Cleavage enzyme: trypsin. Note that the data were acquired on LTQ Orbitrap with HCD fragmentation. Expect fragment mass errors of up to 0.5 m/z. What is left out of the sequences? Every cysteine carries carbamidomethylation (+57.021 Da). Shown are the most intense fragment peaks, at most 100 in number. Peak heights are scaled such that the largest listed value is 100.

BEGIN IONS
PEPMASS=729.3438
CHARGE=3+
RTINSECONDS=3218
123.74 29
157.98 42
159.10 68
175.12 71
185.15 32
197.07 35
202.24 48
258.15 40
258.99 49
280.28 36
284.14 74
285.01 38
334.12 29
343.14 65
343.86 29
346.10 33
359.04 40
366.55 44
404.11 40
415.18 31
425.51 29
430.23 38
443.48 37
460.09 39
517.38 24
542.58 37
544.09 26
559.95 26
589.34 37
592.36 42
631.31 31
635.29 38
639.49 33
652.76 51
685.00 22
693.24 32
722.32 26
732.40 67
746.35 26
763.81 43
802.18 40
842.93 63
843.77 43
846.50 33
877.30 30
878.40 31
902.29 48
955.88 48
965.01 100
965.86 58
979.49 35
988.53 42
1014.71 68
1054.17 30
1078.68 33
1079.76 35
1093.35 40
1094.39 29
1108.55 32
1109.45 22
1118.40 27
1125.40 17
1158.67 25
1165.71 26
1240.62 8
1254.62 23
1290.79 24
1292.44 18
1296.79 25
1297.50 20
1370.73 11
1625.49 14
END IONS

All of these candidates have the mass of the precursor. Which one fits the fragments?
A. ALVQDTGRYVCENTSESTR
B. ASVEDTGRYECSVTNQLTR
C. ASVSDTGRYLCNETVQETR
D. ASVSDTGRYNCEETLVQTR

The answer is B.

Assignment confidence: firm
Fragment matches:
- y16(2+), 965.01
- y1, 175.12
- b2, 159.10
- y17(2+), 1014.71
- y6, 732.40
- y14(2+), 842.93
- b17(2+), 955.88
- y12(2+), 763.81
- b3, 258.15
- b9, 979.49
- y9, 1078.68
- b10, 1108.55
- y5, 631.31
- y4, 517.38
- b10 M+1, 1109.45
- y11, 1370.73